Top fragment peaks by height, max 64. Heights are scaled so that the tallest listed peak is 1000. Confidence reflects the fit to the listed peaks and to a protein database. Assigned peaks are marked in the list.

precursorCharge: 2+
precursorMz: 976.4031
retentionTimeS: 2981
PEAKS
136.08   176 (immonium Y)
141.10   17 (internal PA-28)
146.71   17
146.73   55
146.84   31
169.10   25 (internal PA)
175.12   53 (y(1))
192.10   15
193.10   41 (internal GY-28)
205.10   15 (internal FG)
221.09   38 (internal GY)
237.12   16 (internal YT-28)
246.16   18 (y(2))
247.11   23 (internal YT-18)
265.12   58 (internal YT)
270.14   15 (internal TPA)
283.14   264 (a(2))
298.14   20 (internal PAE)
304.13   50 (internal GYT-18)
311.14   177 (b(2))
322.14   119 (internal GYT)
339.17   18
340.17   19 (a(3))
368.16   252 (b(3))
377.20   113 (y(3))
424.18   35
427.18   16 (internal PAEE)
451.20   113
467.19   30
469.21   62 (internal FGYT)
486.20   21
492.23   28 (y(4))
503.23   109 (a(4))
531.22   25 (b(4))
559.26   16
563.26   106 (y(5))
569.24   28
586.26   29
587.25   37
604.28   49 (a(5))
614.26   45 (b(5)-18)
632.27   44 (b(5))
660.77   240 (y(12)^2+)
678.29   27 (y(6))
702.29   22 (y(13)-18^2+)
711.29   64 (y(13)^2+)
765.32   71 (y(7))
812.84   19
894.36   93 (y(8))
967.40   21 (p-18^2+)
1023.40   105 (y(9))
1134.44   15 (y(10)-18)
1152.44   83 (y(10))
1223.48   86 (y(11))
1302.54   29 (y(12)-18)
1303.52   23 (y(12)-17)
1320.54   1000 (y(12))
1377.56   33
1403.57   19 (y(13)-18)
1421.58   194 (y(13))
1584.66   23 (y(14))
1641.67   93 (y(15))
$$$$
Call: YFGYTPAEEESDADMAR [very strong, 99%]
Calculated monoisotopic mass: 1950.7942 Da
Intensity explained: 89%
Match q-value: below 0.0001
Protein match: Luciferase family protein (Pden_0326, A1AYU6)
Observed mass: 1950.792 Da

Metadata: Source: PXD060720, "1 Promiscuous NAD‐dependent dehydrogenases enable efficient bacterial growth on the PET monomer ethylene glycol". Sampled organism(s): Paracoccus denitrificans SD1. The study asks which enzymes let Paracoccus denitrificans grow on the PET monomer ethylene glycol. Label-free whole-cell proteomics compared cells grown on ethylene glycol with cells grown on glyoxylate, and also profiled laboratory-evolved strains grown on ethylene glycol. The sample: material: cells. The sample was digested using trypsin. Recorded with HCD fragmentation (instrument: Orbitrap Exploris 480).